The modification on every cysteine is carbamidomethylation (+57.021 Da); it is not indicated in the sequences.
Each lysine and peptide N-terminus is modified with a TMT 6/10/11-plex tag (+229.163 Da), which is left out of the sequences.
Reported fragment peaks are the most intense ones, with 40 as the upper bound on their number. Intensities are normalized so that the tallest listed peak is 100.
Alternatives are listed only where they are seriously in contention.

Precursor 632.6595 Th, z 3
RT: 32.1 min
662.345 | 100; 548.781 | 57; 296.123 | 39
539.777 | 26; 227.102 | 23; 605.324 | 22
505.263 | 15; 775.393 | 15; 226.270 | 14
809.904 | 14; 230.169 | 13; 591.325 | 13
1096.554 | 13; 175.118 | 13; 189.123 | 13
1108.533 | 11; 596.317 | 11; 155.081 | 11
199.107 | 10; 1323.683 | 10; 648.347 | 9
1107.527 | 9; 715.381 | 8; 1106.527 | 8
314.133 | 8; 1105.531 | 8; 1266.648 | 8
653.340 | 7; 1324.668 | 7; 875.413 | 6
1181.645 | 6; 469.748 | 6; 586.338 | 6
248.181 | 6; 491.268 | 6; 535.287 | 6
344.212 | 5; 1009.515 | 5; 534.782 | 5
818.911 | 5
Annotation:
- GP internal, 155.081
- y2, 189.123
- PE-CO internal, 199.107
- PE internal, 227.102
- whole tag, 230.169
- PES-H2O internal, 296.123
- PES internal, 314.133
- b7 2+, 469.748
- b8 2+, 505.263
- b9-H2O 2+, 539.777
- b9 2+, 548.781
- b10-H2O 2+, 596.317
- b10 2+, 605.324
- b12-H2O 2+, 653.340
- b12 2+, 662.345
- b14 2+, 775.393
- b15-H2O 2+, 809.904
- b15 2+, 818.911
- b8, 1009.515
- b9, 1096.554
- b12, 1323.683
Putative peptide: RYASGSSASLGGPESAVA
Confidence: very high, 99%
Monoisotopic mass: 1894.9588 Da
Precursor mass error: -1.1 ppm
Share of listed intensity explained: 73%
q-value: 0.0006
Protein's organism: Homo sapiens
Measured neutral mass: 1894.957 Da

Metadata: Organism of origin: Homo sapiens. Recorded for this sample: strain: SaOS-2; material: osteosarcoma cells; tmt mix: MST4 overexpression and empty vector control, three replicates each. The protease here was trypsin. The instrument in this experiment was Orbitrap Fusion; ions were fragmented by HCD.